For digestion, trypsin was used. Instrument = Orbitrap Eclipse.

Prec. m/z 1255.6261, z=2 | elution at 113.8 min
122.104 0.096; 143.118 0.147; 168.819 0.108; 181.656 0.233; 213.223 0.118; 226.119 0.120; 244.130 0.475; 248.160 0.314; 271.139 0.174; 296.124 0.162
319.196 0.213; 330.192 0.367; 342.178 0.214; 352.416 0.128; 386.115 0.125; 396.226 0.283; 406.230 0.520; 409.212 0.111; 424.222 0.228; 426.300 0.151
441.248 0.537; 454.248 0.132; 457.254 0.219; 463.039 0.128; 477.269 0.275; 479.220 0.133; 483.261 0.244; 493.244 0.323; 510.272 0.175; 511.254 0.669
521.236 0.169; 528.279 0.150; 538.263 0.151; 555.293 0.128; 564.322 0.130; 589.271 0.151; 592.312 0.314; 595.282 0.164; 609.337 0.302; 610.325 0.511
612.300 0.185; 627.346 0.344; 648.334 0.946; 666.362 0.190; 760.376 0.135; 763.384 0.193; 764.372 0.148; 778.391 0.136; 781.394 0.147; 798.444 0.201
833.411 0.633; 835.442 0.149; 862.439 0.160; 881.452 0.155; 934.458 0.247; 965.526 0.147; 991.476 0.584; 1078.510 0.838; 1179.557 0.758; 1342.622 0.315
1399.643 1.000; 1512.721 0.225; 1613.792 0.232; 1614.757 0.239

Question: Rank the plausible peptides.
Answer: {"SVGLGNVNGVTLGYTSGTGQGNASATK": "99%"}

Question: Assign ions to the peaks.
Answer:
ion	m/z
y15	1399.64
y7	648.33
y12	1078.51
y13	1179.56
b6-NH3	511.25
y9	833.41
y11	991.48
y4	406.23
b7-NH3	610.33
b3	244.13
b7	627.35
y14	1342.62
y2	248.16
b7-H2O	609.34
b5-H2O	396.23
y5	477.27
y10	934.46
y17	1613.79
y16	1512.72
internal-GLGN	342.18
y3	319.20
b6-H2O	510.27
internal-GNV	271.14
b6	528.28
b3-H2O	226.12

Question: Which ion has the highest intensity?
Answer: At m/z 1399.643: y15, corresponding to the last 15 residues (GYTSGTGQGNASATK), charge 1+.

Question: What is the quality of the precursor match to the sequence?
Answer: The deviation from the calculated m/z of 1255.6277 is -1.3 ppm.

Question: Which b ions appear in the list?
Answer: b3, b6 and b7.